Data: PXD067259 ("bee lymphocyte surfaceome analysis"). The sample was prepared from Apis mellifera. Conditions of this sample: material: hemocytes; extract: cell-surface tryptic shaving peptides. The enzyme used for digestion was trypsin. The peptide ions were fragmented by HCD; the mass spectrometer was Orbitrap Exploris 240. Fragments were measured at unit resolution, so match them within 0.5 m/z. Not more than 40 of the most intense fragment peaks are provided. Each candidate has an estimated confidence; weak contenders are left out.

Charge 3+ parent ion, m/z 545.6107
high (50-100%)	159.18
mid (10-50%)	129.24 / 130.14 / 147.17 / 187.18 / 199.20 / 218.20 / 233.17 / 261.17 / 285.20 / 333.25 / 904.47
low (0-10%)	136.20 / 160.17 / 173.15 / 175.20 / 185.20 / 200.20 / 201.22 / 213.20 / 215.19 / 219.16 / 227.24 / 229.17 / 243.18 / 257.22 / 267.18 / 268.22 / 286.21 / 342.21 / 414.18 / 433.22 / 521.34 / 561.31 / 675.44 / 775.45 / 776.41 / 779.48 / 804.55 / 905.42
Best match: SVFLFHEGSQAVDAK (almost certain, 99%)
Modified residues: none | Calculated monoisotopic mass: 1633.8100 Da | Mass error: +0.2 ppm | Explained intensity: 52% | Bonds covered: 7 of 14 | Protein: LDLR chaperone boca (LOC726872, A0A7M7MMB8) | Position in protein: 138-152 | Species: Apis mellifera | Measured neutral mass: 1633.810 Da
Annotation: y1-H2O 129.24, y1 147.17, a2 159.18, b2 187.18, y2-NH3 201.22, y2 218.20, y3 333.25, y4-H2O 414.18, y10++ 521.34, y8 775.45, y9 904.47, y9 isotope 905.42